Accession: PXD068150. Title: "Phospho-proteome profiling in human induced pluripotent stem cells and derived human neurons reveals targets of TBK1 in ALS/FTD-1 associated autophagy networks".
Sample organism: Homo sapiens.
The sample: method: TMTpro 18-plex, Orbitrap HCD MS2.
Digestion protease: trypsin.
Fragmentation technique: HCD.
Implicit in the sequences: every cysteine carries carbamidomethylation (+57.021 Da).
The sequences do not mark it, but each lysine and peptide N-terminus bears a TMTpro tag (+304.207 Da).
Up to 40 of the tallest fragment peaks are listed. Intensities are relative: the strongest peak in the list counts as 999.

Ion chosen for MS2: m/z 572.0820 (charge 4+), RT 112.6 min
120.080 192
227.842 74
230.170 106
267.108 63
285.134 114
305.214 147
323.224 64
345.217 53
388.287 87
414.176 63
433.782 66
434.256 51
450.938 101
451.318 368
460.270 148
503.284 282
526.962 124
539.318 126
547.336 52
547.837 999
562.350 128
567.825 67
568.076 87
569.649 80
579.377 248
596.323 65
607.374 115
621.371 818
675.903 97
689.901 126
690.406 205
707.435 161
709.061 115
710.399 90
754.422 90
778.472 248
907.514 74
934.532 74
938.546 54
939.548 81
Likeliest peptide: EKLDFHEAQQK, probability 99%
PTMs: only the fixed ones | Error: -0.4 ppm | Matched intensity: 80% | Backbone bonds with an ion: 9 of 10 | Species: Homo sapiens | Residues the ladder does not order: L3-D4
What each peak is: imm. F (120.08) | HE internal (267.11) | FH internal (285.13) | tag ion (305.21) | FHE internal (414.18) | b2++ (433.78) | b1 (434.26) | y1 (451.32) | b6+++ (460.27) | b7+++ (503.28) | b8+++ (526.96) | b4++ (547.84) | y2-NH3 (562.35) | p-NH3++++ (567.83) | p-NH3++++ 13C (568.08) | b9+++ (569.65) | y2 (579.38) | y7++ (596.32) | b5++ (621.37) | b6++ (689.90) | y3-NH3 (690.41) | y3 (707.44) | b7++ (754.42) | y4 (778.47) | y5 (907.51)